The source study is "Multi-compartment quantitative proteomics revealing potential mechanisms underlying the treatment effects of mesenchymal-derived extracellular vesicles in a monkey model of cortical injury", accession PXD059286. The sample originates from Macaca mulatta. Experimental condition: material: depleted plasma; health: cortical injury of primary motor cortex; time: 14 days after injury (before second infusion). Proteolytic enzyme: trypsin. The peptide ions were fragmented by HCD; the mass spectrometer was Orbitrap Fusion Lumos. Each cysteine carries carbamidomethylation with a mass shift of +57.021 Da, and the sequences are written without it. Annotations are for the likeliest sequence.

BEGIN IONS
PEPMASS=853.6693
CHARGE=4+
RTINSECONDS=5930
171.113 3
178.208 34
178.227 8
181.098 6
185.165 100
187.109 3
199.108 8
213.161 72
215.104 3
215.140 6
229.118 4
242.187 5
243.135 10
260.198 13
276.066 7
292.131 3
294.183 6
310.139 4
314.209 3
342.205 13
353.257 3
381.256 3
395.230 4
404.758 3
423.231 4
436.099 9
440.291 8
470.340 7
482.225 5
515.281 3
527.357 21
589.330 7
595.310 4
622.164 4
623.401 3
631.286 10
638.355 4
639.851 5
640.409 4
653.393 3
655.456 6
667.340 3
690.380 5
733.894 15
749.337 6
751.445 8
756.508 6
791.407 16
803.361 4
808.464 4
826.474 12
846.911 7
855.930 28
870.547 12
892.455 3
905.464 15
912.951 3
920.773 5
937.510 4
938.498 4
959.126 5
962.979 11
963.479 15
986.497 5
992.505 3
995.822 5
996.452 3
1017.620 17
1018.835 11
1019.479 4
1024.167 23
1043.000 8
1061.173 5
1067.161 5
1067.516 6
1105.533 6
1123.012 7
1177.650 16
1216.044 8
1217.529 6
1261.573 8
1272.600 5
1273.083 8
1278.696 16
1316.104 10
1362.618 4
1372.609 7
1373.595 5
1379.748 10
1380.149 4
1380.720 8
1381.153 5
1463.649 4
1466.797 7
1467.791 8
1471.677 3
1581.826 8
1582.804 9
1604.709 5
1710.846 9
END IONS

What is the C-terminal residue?
Lysine, i.e. K.

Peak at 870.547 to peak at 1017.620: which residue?
They sit 147.073 apart, and that matches phenylalanine (F) (residue mass 147.068).

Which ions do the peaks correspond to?
260.198: y2 +LK
470.340: y4 +PL
527.357: y5 +G
655.456: y6 +K
756.508: y7 +T
870.547: y8 +N
1017.620: y9 +F
1177.650: y10 +C
589.330: y10(2+)
1278.696: y11 +T
639.851: y11(2+)
1379.748: y12 +T
690.380: y12(2+)
733.894: y13(2+) +S
791.407: y14(2+) +D
1710.846: y15 +E
855.930: y15(2+)
905.464: y16(2+) +V
962.979: y17(2+) +D
1043.000: y18(2+) +C
1123.012: y19(2+) +C
1216.044: y21(2+) +GE
1316.104: y23(2+) +SL
1380.149: y24(2+) +K
1024.167: y27(3+) +PTL
213.161: b2 +VL
342.205: b3 +E
653.393: b6 +PTL
1471.677: b26(2+)
242.187: y2-18
185.165: a2
314.209: a3
171.113: int. LG
181.098: int. PT-18
187.109: int. DV-28
199.108: int. PT
215.104: int. DV
215.140: int. TL
243.135: int. LE
276.066: int. CD
381.256: int. GPLL
436.099: int. CCD
440.291: int. PTLK
640.409: int. PTLKSL
963.479: y17(2+)+i

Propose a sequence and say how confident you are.
VLEPTLKSLGECCDVEDSTTCFNTKGPLLK
Estimated probability: 0.99
Alternative assignments: -

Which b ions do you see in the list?
b2, b3, b6 and b26.